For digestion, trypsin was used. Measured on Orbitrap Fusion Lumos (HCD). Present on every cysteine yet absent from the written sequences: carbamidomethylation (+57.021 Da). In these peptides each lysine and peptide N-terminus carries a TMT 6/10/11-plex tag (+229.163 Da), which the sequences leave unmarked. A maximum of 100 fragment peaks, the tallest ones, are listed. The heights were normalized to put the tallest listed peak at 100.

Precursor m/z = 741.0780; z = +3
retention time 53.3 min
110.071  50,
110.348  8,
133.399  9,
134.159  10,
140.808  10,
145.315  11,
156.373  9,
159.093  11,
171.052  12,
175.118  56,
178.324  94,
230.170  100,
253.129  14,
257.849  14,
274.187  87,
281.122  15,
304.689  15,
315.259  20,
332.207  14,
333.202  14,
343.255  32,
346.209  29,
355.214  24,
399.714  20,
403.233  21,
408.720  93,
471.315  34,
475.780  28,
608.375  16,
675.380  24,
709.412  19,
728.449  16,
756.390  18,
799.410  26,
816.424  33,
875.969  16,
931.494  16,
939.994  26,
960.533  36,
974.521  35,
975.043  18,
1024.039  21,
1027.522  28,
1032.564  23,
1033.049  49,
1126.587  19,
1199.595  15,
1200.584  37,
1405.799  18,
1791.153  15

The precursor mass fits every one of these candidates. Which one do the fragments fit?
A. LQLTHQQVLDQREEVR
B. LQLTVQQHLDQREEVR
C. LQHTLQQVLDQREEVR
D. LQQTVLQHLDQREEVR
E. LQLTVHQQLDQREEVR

LQHTLQQVLDQREEVR (C).

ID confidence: confident
Marked peaks: intact tag (230.170); y6^2 (408.720); y2 (274.187); y1 (175.118); H immonium (110.071); b14^2 (974.521); b2 (471.315); y6 (816.424); b1 (343.255); b4-H2O^2 (346.209); b6^2 (475.780); y8-NH3 (1027.522); y6-NH3 (799.410); y15^2 (939.994); b4^2 (355.214); y3 (403.233); y6-H2O^2 (399.714); a1 (315.259); y9-NH3 (1126.587); b4 (709.412); b10 (1405.799); y15-NH3^2 (931.494); y14^2 (875.969); b3 (608.375); b3^2 (304.689)